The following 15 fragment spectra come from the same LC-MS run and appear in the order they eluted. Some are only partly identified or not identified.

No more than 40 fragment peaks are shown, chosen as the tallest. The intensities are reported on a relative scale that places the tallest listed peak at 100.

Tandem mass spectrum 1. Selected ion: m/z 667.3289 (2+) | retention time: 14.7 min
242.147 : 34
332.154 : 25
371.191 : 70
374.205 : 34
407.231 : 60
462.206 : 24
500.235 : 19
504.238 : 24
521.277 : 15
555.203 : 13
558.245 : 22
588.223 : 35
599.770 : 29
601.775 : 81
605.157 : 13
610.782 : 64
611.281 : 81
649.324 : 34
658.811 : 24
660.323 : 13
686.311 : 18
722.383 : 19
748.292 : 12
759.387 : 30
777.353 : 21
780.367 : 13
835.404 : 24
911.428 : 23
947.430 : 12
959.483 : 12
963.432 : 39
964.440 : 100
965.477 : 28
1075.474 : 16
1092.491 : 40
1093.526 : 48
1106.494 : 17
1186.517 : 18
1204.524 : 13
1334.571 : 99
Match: LQEENAQNPYK (probable)
Monoisotopic mass: 1332.6310 Da | Intensity explained: 43% | Source protein: sucrose-phosphate synthase (Fjoh_3967, A5FCT9) | Protein positions: 596-606 | Species: Flavobacterium johnsoniae | Neutral mass: 1332.643 Da
Explained peaks: b2 = 242.15, b3 = 371.19, y3 = 407.23, b4 = 500.24, y4-NH3 = 504.24, y4 = 521.28, y10-H2O(2+) = 601.78, y10(2+) = 610.78, y10(2+) 13C = 611.28, y5 = 649.32, precursor-NH3(2+) = 658.81, y9-NH3 = 1075.47, y9 = 1092.49

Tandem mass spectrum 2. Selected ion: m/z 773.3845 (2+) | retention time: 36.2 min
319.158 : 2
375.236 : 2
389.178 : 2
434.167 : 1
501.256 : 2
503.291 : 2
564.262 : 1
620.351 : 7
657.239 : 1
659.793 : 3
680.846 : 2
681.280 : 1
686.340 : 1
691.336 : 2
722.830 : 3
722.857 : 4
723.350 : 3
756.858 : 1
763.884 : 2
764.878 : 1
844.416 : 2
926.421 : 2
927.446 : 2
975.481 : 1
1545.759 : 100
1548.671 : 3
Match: RMNPQSPDFGIQR (possible)
Neutral mass: 1544.754 Da
Explained peaks: y5 = 620.35, b12(2+) = 686.34, precursor-NH3(2+) = 764.88, b8 = 926.42, precursor = 1545.76

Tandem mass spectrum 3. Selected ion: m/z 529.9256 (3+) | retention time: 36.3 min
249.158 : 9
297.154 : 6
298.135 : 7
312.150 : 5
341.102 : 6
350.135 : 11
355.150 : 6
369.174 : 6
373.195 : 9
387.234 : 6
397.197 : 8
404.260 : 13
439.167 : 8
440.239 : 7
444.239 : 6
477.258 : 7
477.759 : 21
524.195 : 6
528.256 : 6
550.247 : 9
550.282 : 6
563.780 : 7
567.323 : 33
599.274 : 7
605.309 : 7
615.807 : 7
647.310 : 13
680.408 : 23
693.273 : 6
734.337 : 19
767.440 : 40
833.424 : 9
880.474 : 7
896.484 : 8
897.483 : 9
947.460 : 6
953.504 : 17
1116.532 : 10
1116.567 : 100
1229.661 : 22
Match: GGDEIYGESIYTKR (confident)
Monoisotopic mass: 1586.7577 Da | Intensity explained: 54% | Neutral mass: 1586.755 Da
Explained peaks: int YGE = 350.14, y3-NH3 = 387.23, y3 = 404.26, y8(2+) = 477.26, y4 = 567.32, y5 = 680.41, y6 = 767.44, y7 = 896.48, y8 = 953.50, y9 = 1116.57, y10 = 1229.66

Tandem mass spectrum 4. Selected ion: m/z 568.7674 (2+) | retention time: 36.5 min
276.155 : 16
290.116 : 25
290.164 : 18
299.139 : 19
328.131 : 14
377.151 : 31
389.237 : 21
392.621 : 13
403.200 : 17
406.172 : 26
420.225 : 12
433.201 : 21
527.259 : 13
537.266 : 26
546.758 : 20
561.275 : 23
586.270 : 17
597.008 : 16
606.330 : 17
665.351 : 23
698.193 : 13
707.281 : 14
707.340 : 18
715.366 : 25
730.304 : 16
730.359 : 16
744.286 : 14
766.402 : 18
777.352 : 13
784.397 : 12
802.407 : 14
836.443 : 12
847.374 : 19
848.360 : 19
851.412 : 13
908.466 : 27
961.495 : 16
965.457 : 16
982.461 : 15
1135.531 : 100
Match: GNYSYYLEK (probable)
Monoisotopic mass: 1135.5186 Da | Intensity explained: 13% | Neutral mass: 1135.520 Da
Explained peaks: y2 = 276.16, y3 = 389.24, y5 = 715.37, y6-H2O = 784.40, y6 = 802.41, y7 = 965.46

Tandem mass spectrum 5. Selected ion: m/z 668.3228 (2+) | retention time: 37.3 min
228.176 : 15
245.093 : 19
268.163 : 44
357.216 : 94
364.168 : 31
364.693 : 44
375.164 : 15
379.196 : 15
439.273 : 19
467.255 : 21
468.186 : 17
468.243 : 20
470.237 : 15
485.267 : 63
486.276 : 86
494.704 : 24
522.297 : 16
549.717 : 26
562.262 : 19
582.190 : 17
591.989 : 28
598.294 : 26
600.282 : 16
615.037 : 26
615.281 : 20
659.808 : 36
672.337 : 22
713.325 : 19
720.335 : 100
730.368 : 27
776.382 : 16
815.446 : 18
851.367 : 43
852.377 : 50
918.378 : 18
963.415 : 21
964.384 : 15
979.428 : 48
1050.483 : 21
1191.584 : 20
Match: LTAAQMGGLEC[+57.0215]GK (confident)
Monoisotopic mass: 1334.6323 Da | Intensity explained: 49% | Neutral mass: 1334.631 Da
Explained peaks: b3-H2O = 268.16, b4 = 357.22, y3 = 364.17, b5-H2O = 467.26, b5-NH3 = 468.24, b5 = 485.27, b6-H2O = 598.29, precursor-NH3(2+) = 659.81, b8-NH3 = 713.33, y7 = 720.34, b8 = 730.37, y8 = 851.37, y9 = 979.43, y10 = 1050.48

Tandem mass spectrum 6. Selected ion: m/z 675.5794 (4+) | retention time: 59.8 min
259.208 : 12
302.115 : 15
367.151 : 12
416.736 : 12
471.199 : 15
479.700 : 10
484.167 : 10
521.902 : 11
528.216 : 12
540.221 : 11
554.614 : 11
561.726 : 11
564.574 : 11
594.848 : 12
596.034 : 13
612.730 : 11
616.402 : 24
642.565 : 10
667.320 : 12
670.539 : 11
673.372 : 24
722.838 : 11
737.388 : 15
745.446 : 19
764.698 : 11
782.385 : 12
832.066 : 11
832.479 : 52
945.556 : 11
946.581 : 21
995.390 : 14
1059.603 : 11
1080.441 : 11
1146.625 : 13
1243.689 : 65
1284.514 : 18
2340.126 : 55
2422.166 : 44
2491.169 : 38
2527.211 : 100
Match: ATSTMEFSHYAETPSNISEEVIKK (probable)
Monoisotopic mass: 2698.2796 Da | Intensity explained: 46% | Source protein: Elongation factor G (fusA, A0A1M5L9A9) | Protein positions: 690-713 | Species: Flavobacterium johnsoniae | Neutral mass: 2698.288 Da
Explained peaks: y7(2+) = 416.74, y5 = 616.40, y13(2+) = 737.39, y6 = 745.45, y7 = 832.48, y8 = 945.56, y9 = 1059.60, y10 = 1146.63, y11 = 1243.69, y21-H2O = 2422.17, y22 = 2527.21

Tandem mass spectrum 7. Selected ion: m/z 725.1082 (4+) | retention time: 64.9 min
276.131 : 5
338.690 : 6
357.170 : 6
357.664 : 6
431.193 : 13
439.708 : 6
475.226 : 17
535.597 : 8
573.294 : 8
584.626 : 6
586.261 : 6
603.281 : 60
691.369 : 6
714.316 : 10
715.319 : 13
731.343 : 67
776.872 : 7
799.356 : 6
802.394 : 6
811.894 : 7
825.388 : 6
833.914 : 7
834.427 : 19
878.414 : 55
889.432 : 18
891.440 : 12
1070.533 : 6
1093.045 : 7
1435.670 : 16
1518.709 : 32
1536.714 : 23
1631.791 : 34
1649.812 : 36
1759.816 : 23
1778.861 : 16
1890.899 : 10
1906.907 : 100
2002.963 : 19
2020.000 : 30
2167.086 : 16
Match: NLQNHYNAIHETTIQELFQQDNAR (probable)
Monoisotopic mass: 2896.3852 Da | Intensity explained: 76% | Source protein: Glucose-6-phosphate isomerase (pgi, A0A1M5S0I3) | Protein positions: 16-39 | Species: Flavobacterium johnsoniae | Neutral mass: 2896.404 Da
Explained peaks: y6-H2O(2+) = 357.17, y6-NH3(2+) = 357.66, y7-NH3(2+) = 431.19, y7(2+) = 439.71, y4 = 475.23, y5-NH3 = 586.26, y5 = 603.28, y6-NH3 = 714.32, y6 = 731.34, y7 = 878.41, b15(2+) = 889.43, b12 = 1435.67, b13-H2O = 1518.71, b13 = 1536.71, b14-H2O = 1631.79, b14 = 1649.81, b16 = 1906.91, b17-NH3 = 2002.96, b17 = 2020.00, b18 = 2167.09

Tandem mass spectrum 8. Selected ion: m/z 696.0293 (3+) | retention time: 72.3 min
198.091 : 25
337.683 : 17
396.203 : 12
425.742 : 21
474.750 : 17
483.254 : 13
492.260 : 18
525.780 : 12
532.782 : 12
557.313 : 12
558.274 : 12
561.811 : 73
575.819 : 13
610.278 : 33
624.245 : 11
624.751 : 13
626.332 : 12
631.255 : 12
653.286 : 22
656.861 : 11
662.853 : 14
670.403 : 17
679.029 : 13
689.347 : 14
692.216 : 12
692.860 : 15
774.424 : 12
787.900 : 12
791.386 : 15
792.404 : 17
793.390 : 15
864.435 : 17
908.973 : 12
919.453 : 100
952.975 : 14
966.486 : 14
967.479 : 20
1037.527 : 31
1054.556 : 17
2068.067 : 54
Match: QAALQDKIDALGAWEIDTK (probable)
Monoisotopic mass: 2085.0742 Da | Intensity explained: 37% | Source protein: Energy-dependent translational throttle protein EttA (ettA, A0A1M5SNN9) | Protein positions: 134-152 | Species: Flavobacterium johnsoniae | Neutral mass: 2085.066 Da
Explained peaks: y6(2+) = 396.20, b8-H2O(2+) = 425.74, b9-H2O(2+) = 483.25, b9(2+) = 492.26, b11-NH3(2+) = 575.82, b6-NH3 = 610.28, y14(2+) = 787.90, y6 = 791.39, y8 = 919.45, b9-NH3 = 966.49, b10-NH3 = 1037.53, b10 = 1054.56

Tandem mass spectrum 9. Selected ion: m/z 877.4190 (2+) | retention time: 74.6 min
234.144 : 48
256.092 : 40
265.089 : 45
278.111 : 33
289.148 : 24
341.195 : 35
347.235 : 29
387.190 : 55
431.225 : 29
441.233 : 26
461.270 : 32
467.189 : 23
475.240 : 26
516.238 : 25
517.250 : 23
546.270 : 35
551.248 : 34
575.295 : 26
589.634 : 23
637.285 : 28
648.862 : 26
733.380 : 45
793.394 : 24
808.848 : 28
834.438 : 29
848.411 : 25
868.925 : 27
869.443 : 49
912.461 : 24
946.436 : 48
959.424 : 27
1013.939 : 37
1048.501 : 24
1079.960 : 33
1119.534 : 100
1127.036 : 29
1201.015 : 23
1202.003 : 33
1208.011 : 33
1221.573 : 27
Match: GESIFTGVDDAEWLSK (probable)
Monoisotopic mass: 1752.8206 Da | Intensity explained: 28% | Source protein: Fumarate hydratase class I (Fjoh_0881, A5FLK6) | Protein positions: 116-131 | Species: Flavobacterium johnsoniae | Neutral mass: 1752.823 Da
Explained peaks: y2 = 234.14, b3-H2O = 256.09, y3 = 347.24, b4 = 387.19, b5-H2O = 516.24, y6 = 733.38, y7 = 848.41, y10 = 1119.53

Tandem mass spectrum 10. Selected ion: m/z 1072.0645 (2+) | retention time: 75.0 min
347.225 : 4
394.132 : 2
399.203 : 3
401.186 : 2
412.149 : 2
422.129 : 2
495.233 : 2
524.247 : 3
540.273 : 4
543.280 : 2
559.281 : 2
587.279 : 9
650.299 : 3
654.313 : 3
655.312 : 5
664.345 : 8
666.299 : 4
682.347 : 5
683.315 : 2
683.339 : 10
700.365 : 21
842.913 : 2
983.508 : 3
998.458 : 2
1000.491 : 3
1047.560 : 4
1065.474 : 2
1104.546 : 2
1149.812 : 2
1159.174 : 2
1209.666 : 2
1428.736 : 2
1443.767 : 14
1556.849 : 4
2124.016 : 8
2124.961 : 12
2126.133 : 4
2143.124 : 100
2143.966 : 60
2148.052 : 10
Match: STGNNILPGEILSGDNTILSK (probable)
Monoisotopic mass: 2142.1168 Da | Intensity explained: 51% | Source protein: Cysteine--tRNA ligase (cysS, A5FHM5) | Protein positions: 291-311 | Species: Flavobacterium johnsoniae | Neutral mass: 2142.114 Da
Explained peaks: y3 = 347.23, a6 = 559.28, b6 = 587.28, b7-H2O = 682.35, b7-NH3 = 683.34, b7 = 700.37, y10 = 1047.56, b12 = 1209.67, y14 = 1443.77, y15 = 1556.85, precursor = 2143.12

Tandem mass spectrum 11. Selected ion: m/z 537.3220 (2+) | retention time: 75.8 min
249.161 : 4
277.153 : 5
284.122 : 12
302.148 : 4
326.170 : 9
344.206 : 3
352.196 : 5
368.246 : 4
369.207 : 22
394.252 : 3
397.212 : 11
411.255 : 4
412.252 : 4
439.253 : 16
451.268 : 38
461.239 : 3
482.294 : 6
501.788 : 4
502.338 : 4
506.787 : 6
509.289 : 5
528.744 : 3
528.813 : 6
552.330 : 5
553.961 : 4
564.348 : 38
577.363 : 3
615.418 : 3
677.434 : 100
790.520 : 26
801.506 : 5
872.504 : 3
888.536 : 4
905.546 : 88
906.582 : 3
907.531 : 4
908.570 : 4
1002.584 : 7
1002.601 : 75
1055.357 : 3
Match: APDLLIYLR (confident)
Monoisotopic mass: 1072.6281 Da | Intensity explained: 77% | Neutral mass: 1072.629 Da
Explained peaks: int IY-CO = 249.16, int IY = 277.15, b3 = 284.12, int PDL = 326.17, b4 = 397.21, int PDLL = 439.25, y3 = 451.27, precursor-NH3(2+) = 528.81, y4 = 564.35, y5 = 677.43, y6 = 790.52, y7 = 905.55, y8 = 1002.60

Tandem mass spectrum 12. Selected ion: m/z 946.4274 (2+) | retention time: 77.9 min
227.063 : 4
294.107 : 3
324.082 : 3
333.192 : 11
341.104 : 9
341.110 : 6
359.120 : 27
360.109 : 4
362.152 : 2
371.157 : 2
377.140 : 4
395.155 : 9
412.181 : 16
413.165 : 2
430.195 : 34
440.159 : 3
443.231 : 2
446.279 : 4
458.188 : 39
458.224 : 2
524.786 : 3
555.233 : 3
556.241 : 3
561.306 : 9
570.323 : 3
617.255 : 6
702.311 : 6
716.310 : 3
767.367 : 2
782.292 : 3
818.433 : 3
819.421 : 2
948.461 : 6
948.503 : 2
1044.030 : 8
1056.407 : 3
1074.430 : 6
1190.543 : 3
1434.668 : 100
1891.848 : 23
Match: EDNVPFDQEAWDIWK (confident)
Monoisotopic mass: 1890.8424 Da | Intensity explained: 75% | Source protein: Alanine--tRNA ligase (alaS, A5FIP9) | Protein positions: 134-148 | Species: Flavobacterium johnsoniae | Neutral mass: 1890.840 Da
Explained peaks: b2-H2O = 227.06, y2 = 333.19, b3-H2O = 341.11, b3 = 359.12, a4 = 430.20, y3 = 446.28, b4 = 458.19, b5 = 555.23, y4 = 561.31, int PFDQE = 617.26, b6 = 702.31, y12(2+) = 767.37, y6 = 818.43, b9-H2O = 1056.41, b9 = 1074.43, y9 = 1190.54, y11 = 1434.67, precursor = 1891.85

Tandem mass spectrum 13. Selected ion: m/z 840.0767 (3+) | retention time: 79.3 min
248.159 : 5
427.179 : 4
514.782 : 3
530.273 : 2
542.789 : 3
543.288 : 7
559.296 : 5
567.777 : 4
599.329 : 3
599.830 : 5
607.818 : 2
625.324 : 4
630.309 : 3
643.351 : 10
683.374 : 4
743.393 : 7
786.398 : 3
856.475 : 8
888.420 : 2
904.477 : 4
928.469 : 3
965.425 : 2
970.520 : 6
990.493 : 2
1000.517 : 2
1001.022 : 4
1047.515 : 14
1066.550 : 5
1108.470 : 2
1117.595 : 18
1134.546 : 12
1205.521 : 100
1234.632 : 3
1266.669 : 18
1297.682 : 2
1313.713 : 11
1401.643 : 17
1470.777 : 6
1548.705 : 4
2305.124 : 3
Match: NVTSDLLINFPVPGSGYDYQYR (probable)
Monoisotopic mass: 2517.2176 Da | Intensity explained: 56% | Source protein: TonB-linked outer membrane protein, SusC/RagA family (SAMN05444388_103166, A0A1M5KPX7) | Protein positions: 732-753 | Species: Flavobacterium johnsoniae | Neutral mass: 2517.208 Da
Explained peaks: b6 = 630.31, b7 = 743.39, b8 = 856.48, y15(2+) = 888.42, b9 = 970.52, y9 = 1108.47, b10 = 1117.60, y10 = 1205.52, b12 = 1313.71, y12 = 1401.64, y13 = 1548.71, y20 = 2305.12
Looks chimeric with: ESELKVNQVGLSVSGGFDYFITK/3 at m/z 839.77, with y2 = 248.16, y6 = 786.40, b8 = 928.47, y8 = 990.49, y9 = 1047.52, y10 = 1134.55, b14 = 1470.78

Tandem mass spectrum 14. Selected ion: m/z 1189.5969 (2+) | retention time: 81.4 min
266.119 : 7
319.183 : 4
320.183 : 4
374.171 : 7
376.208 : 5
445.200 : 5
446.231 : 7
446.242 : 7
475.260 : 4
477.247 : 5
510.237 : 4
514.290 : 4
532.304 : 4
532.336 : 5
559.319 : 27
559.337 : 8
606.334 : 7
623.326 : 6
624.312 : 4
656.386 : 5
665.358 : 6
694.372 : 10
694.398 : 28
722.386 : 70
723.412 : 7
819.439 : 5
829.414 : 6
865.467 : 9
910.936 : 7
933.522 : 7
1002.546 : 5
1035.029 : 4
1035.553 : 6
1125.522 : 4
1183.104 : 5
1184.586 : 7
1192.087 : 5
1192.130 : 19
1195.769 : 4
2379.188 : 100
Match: AGAFVLYPTVDDTYFTLDELK (probable)
Monoisotopic mass: 2377.1729 Da | Intensity explained: 26% | Source protein: Molecular chaperone HtpG (SAMN05444388_103243, A0A1M5KWR6) | Protein positions: 398-418 | Species: Flavobacterium johnsoniae | Neutral mass: 2377.179 Da
Explained peaks: b5 = 446.24, b6 = 559.32, b7 = 722.39, b8 = 819.44, y7 = 865.47

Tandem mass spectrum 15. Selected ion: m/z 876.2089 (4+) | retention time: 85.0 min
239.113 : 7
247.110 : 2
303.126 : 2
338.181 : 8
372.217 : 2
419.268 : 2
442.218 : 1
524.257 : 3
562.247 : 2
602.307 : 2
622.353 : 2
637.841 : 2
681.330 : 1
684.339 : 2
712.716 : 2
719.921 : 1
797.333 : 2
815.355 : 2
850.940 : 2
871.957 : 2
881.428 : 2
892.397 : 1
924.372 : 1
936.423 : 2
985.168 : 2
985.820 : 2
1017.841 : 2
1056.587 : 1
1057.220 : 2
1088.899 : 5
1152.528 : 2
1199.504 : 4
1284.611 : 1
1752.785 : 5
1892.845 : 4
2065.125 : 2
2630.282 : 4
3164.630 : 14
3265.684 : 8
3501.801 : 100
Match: THVVIIQAVLDRDVYQDVATIDVERDNYNK (possible)
Neutral mass: 3500.806 Da
Explained peaks: b2 = 239.11, b3 = 338.18, y17(3+) = 681.33, b19(3+) = 712.72, y29(4+) = 850.94, precursor-NH3(4+) = 871.96, y15-H2O(2+) = 881.43, y9 = 1152.53, b18 = 2065.13, y27 = 3164.63, precursor = 3501.80

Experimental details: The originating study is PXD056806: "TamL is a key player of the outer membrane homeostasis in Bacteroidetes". The analysed material came from Flavobacterium johnsoniae. Experimental condition: medium: CYE medium. The protein sample was treated with trypsin for digestion. Which instrument? timsTOF Pro.